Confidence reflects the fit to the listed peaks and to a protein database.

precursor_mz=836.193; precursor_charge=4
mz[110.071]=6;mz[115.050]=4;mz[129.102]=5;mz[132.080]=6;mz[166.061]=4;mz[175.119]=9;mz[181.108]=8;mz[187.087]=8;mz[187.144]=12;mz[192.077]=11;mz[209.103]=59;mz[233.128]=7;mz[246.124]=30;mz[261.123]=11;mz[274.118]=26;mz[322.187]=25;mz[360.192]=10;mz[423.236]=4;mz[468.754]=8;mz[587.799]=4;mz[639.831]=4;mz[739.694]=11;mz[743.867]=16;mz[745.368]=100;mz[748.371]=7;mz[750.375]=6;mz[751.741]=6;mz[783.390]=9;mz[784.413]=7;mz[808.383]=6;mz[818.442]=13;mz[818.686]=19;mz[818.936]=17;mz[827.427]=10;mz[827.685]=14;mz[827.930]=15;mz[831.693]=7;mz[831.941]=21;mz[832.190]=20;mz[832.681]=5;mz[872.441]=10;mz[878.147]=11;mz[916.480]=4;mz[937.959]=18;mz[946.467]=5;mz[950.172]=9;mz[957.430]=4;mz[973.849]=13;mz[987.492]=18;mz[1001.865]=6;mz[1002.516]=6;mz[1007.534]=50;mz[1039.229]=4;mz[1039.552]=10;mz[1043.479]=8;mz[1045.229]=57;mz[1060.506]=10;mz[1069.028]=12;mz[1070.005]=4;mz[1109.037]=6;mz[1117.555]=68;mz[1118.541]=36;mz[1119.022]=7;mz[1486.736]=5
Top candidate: AHLTATDLHEHRLPTLKENLDRQGSSFVR
P(correct): 90%
Modified residues: none; Chemical formula: C144H233N47O45; Calculated mass: 3340.7389 Da; Intensity explained: 34%; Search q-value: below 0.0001; Taxon: Akkermansia muciniphila; Order not shown by the fragments: A1-H2, T6-D7, L8-E10, H11-E18, N19-D21, R22-G24, S25-V28
Peak identities: b2 at 209.10; y27+++ at 1045.23; y26+++ at 1007.53; b3 at 322.19; precursor-NH3++++ at 831.94; precursor-NH3++++ 13C at 832.19; y25+++ at 973.85; y22+++ at 878.15; y1 at 175.12; y24+++ at 950.17; a2 at 181.11; y8++ at 468.75; precursor-H2O++++ at 831.69; imm H at 110.07; y19+++ at 751.74; y11++ at 639.83; b24+++ at 916.48; b4 at 423.24
Likely co-fragmented peptide: SWPYVMKEPSNKNYTSYKER [z=3] - b2 at 274.12; y7 at 946.47; y8 at 1060.51; b9 at 1118.54; y12 at 1486.74

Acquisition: The sample was taken from Akkermansia muciniphila ATCC BAA-835. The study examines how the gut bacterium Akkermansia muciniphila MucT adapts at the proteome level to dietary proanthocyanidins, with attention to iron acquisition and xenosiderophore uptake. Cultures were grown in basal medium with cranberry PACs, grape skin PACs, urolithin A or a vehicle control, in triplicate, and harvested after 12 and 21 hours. Sample conditions: strain: MucT (ATCC BAA-835); material: cells; medium: basal medium; treatment: vehicle control; time: 21 h. Protein cleavage by trypsin. Fragmentation by HCD; spectra measured on Orbitrap Exploris 480.